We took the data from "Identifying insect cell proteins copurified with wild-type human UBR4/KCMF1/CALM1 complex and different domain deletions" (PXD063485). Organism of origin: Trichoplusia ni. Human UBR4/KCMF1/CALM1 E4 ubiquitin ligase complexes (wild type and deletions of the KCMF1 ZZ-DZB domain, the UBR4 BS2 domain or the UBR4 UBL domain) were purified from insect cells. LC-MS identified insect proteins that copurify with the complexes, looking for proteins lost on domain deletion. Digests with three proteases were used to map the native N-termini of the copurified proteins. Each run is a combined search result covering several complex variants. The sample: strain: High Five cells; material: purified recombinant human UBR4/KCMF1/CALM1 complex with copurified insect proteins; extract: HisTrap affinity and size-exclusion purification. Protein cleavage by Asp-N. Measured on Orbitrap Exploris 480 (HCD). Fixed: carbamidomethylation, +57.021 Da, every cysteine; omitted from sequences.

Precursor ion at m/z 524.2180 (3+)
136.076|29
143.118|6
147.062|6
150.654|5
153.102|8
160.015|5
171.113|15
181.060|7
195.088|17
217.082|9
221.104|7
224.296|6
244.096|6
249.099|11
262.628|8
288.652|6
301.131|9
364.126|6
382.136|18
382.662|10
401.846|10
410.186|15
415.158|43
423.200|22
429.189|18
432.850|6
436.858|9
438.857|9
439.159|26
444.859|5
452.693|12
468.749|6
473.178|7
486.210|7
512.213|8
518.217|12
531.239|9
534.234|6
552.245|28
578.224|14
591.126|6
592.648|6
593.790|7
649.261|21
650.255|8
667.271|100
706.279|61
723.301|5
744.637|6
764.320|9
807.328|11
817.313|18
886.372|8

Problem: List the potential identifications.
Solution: DEHGIDPTGAYHGDS (firm, 99%)

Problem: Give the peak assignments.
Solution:
136.076 → imm(Y)
143.118 → int GI-CO
171.113 → int GI
195.088 → int HG
217.082 → a2
301.131 → int YH
364.126 → b3-H2O
382.136 → b3
382.662 → b7^2
415.158 → y4
423.200 → int HGID
429.189 → int GAYH
439.159 → b4
452.693 → y9^2
473.178 → int YHGD
518.217 → prec-H2O^3
534.234 → b5-H2O
552.245 → b5
578.224 → y5
649.261 → y6
667.271 → b6
706.279 → y7
764.320 → b7
807.328 → y8
886.372 → y9-H2O

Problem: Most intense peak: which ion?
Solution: m/z 667.271, ion b6, the first 6 residues (DEHGID), charge 1+.